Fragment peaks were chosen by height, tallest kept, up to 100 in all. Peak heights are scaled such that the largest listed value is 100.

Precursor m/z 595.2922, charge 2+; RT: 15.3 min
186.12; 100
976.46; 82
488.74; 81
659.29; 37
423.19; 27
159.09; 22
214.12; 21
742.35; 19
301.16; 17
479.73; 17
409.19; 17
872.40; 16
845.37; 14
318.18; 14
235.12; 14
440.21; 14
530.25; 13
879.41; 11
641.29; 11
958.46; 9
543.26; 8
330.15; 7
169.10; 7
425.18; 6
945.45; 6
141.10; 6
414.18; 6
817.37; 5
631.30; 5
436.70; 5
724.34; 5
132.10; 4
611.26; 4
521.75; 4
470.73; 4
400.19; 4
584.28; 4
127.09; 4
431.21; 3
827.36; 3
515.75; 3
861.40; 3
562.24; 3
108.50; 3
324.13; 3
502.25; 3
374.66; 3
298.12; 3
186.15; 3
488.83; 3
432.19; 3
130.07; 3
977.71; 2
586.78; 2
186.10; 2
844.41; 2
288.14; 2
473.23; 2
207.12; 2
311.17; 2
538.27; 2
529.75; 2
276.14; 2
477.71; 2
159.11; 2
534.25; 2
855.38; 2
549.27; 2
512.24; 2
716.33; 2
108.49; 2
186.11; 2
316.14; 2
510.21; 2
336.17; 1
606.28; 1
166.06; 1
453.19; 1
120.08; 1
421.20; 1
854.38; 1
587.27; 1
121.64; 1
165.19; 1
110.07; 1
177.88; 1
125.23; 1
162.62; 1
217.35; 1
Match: NVPHTGHEWL (confidence 99%)
Elemental formula: C54H76N16O15
Theoretical neutral mass: 1188.5676 Da
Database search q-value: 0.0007
Precursor neutral mass: 1188.570 Da
Termini: one end was not made by the enzyme
Residues whose order the peaks leave open: H7-E8
Peak identities: 132.10 [y1], 318.18 [y2], 584.28 [y4], 742.35 [y6], 879.41 [y7], 440.21 [y7 2+], 976.46 [y8], 488.74 [y8 2+], 538.27 [y9 2+], 214.12 [b2], 311.17 [b3], 549.27 [b5], 872.40 [b8], 436.70 [b8 2+], 529.75 [b9 2+], 724.34 [y6-H2O], 861.40 [y7-H2O], 958.46 [y8-H2O], 479.73 [y8-H2O 2+], 431.21 [b4-NH3], 855.38 [b8-NH3], 186.12 [a2], 844.41 [a8], 586.78 [prec-NH3 2+], 207.12 [int PH-CO], 235.12 [int PH], 324.13 [int GHE], 336.17 [int PHT], 425.18 [int TGHE], 453.19 [int HEW], 510.21 [int GHEW], 530.25 [int PHTGH], 659.29 [int PHTGHE], 110.07 [H immonium], 159.09 [W immonium]

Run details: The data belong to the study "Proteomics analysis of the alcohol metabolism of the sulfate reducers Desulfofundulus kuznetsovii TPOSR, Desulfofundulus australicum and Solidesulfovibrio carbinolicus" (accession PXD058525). Recorded for this sample: organism: Desulfofundulus kuznetsovii; strain: TPOSR; material: cells; genotype: wild type; treatment: electron donor: butanol; dose: 5 mM; medium: sulfate basal medium with cobalt and vitamin B12; time: mid-exponential phase; setting: 55 °C. Digested with trypsin. Spectra were recorded on Orbitrap Exploris 480 using HCD fragmentation.